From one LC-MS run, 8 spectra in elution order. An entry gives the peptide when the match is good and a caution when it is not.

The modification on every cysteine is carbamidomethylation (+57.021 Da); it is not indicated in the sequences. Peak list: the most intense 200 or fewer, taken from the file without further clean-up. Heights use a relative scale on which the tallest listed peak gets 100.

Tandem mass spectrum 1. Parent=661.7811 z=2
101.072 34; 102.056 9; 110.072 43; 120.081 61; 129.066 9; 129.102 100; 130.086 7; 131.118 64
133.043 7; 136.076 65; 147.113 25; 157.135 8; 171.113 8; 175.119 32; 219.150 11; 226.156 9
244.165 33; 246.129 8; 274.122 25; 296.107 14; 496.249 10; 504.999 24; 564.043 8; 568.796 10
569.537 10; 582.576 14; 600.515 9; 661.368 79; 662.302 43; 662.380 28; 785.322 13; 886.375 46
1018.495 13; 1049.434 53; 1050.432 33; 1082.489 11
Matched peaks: y1 (175.119) | y4 (496.249) | y6 (785.322) | y7 (886.375) | y8 (1049.434) | b2 (274.122) | a2 (246.129) | imm. E (102.056) | imm. C(cam) (133.043) | imm. Y (136.076) | y8 M+1 (1050.432)
Likeliest peptide: LCYTCESAYR
Posterior probability: 99%
Other contenders: nothing close
Molecular formula: C55H83N15O19S2

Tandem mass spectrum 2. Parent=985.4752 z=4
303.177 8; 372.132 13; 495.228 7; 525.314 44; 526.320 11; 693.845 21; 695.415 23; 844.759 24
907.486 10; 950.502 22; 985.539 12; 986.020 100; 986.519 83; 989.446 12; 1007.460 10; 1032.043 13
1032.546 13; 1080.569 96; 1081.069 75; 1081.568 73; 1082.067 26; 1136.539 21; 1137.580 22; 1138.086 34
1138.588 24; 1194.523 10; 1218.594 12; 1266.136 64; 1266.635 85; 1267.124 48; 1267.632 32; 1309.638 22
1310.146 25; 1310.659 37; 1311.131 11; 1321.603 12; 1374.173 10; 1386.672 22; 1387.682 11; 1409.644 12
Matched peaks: y5 (525.314) | y7 (695.415) | y19^2 (950.502) | y20^2 (1032.043) | y21^2 (1080.569) | y22^2 (1137.580) | y24^2 (1266.136) | y25^2 (1309.638) | b10 (1007.460) | b12 (1321.603) | b10-18 (989.446) | b10-18^2 (495.228) | internal-PCN (372.132) | y5 M+1 (526.320) | y20^2 M+1 (1032.546) | y21^2 M+1 (1081.069) | y21^2 M+2 (1081.568) | y21^2 M+3 (1082.067) | y22^2 M+1 (1138.086) | y22^2 M+2 (1138.588) | y24^2 M+1 (1266.635) | y25^2 M+1 (1310.146)
Likeliest peptide: GTAPEHGQQTWQSPCNPYSSGQRPSGLTYAGLPPVGR
Posterior probability: 90%
Other contenders: nothing close
Molecular formula: C170H256N52O55S

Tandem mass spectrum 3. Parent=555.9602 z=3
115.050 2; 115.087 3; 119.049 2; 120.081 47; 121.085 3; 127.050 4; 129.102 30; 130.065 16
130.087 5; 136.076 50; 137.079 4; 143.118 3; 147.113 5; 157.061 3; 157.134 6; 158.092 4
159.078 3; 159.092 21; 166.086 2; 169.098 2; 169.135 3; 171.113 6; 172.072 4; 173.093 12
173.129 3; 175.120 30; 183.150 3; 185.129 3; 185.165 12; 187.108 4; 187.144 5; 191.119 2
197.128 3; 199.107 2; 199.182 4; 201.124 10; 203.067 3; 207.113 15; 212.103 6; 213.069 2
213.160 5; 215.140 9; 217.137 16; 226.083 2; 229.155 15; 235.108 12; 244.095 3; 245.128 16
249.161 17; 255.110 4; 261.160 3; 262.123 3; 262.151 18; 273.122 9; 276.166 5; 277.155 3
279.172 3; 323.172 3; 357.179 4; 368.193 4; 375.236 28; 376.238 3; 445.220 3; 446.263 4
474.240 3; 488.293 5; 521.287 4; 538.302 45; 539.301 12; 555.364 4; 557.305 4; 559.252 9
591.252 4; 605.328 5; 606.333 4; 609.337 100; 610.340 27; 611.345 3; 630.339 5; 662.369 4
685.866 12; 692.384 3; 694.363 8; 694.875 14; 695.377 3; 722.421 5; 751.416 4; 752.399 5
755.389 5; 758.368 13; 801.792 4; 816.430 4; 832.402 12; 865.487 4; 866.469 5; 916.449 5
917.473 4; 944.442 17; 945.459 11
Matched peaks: y1 (175.120) | y2 (262.151) | y3 (375.236) | y4 (538.302) | y5 (609.337) | y6 (722.421) | b2 (172.072) | b3 (273.122) | b7 (758.368) | b8 (944.442) | y1-17 (158.092) | b3-18 (255.110) | b4-18 (368.193) | a3 (245.128) | a8 (916.449) | internal-IA-28 (157.134) | internal-IS-28 (173.129) | internal-IA (185.129) | internal-TL-28 (187.144) | internal-TL-18 (197.128) | internal-IS (201.124) | internal-AY-28 (207.113) | internal-TL (215.140) | internal-AY (235.108) | internal-YI-28 (249.161) | internal-YI (277.155) | internal-KEDW (559.252) | imm. Y (136.076) | imm. W (159.092) | imm. Y M+1 (137.079) | y3 M+1 (376.238) | y4 M+1 (539.301) | y5 M+1 (610.340) | y5 M+2 (611.345)
Likeliest peptide: GNTLKEDWIAYISR
Posterior probability: 99%
Other contenders: nothing close
Molecular formula: C75H116N20O23

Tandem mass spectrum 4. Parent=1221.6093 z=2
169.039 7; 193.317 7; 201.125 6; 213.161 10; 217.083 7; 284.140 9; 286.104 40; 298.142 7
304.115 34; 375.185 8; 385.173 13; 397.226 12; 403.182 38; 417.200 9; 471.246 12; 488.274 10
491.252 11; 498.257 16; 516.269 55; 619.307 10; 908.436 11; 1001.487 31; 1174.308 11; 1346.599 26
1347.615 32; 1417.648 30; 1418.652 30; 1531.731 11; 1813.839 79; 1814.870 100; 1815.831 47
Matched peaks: y4 (491.252) | y5 (619.307) | y9 (1001.487) | y12 (1346.599) | y13 (1417.648) | y16 (1813.839) | b3 (304.115) | b4 (403.182) | b5 (516.269) | b3-18 (286.104) | b4-18 (385.173) | b5-18 (498.257) | a5 (488.274) | internal-VL (213.161) | internal-SE (217.083) | internal-PW (284.140) | internal-LPW (397.226) | y13 M+1 (1418.652)
Likeliest peptide: SSEVLLPWLAGCQGPLDQSQEK
Posterior probability: 90%
Other contenders: nothing close
Molecular formula: C106H168N28O36S

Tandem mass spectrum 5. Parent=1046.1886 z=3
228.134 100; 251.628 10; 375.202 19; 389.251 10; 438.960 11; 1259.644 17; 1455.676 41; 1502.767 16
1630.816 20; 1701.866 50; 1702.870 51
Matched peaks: y3 (389.251) | y10 (1259.644) | y13 (1630.816) | y14 (1701.866) | b2 (228.134) | b3 (375.202) | y14 M+1 (1702.870)
Likeliest peptide: VQFADGFDEAELLAELEELEQEELNKK
Posterior probability: 60%
Other contenders: nothing close

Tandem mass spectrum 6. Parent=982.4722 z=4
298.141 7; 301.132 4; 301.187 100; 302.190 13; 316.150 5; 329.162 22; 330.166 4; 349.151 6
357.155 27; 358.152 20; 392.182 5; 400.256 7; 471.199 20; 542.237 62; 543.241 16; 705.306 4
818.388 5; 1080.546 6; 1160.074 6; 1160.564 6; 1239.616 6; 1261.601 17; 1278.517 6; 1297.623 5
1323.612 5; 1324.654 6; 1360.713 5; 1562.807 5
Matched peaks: y3 (301.187) | y4 (400.256) | y22^2 (1160.074) | b3 (357.155) | b4 (471.199) | b5 (542.237) | b6 (705.306) | b7 (818.388) | y26-17^2 (1323.612) | a3 (329.162) | internal-IDS-18 (298.141) | internal-WN (301.132) | internal-IDS (316.150) | internal-NAY (349.151) | internal-GWN (358.152) | internal-YID (392.182) | y3 M+1 (302.190) | a3 M+1 (330.166) | b5 M+1 (543.241)
Likeliest peptide: [+42.0106]-AGWNAYIDSLMADGTCQDAAIVGYKDSPSVWAAVPGK
Posterior probability: 60%
Other contenders: nothing close

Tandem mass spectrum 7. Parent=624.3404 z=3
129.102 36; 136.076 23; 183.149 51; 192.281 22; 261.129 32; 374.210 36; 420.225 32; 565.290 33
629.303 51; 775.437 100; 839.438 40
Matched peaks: y5 (629.303) | y7 (839.438) | y7^2 (420.225) | b2 (261.129) | b3 (374.210) | y1-18 (129.102) | y7-64 (775.437) | imm. Y (136.076)
Likeliest peptide: M[+15.9949]LLMMGLLLPLTYAM[+15.9949]K
Posterior probability: 90%
Other contenders: nothing close
Molecular formula: C85H147N17O21S4

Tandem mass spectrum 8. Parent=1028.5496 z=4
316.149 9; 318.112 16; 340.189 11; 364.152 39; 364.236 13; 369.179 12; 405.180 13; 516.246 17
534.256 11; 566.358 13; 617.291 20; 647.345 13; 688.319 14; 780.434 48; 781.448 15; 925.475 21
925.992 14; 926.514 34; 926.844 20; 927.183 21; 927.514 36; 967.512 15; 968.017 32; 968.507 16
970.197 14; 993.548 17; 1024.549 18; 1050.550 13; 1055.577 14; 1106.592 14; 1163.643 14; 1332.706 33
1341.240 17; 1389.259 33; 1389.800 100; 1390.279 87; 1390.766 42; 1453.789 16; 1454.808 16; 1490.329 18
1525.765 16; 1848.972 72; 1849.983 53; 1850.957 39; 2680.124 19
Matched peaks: y6 (780.434) | y8 (993.548) | y12 (1525.765) | y15 (1848.972) | y18^2 (1106.592) | y23^2 (1389.259) | y23^3 (926.514) | y24^2 (1453.789) | b5 (534.256) | b6 (647.345) | b4-18 (369.179) | b5-18 (516.246) | internal-ILH (364.236) | y23^3 M+1 (926.844) | y23^3 M+2 (927.183) | y23^3 M+3 (927.514) | y15 M+1 (1849.983)
Likeliest peptide: GISEFIVMAADAEPLEIILHLPLLCEDKNVPYVFVR
Posterior probability: 90%
Other contenders: nothing close
Molecular formula: C190H300N44O53S2

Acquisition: The material is from Mus musculus. The study asks how glucose availability shapes the cargo of extracellular vesicles released by gastric cancer cells. GAN-KP mouse gastric cancer cells were cultured in normal glucose, high glucose or long-term high glucose (a model of chronic diabetes), and EVs from the conditioned media were profiled by proteomics and transcriptomics. EVs isolated from conditioned media of GAN-KP cells; proteins analysed by LC-MS/MS on a Q Exactive and searched against SwissProt Mus musculus. The proteins had been digested by trypsin. Source instrument: Q Exactive.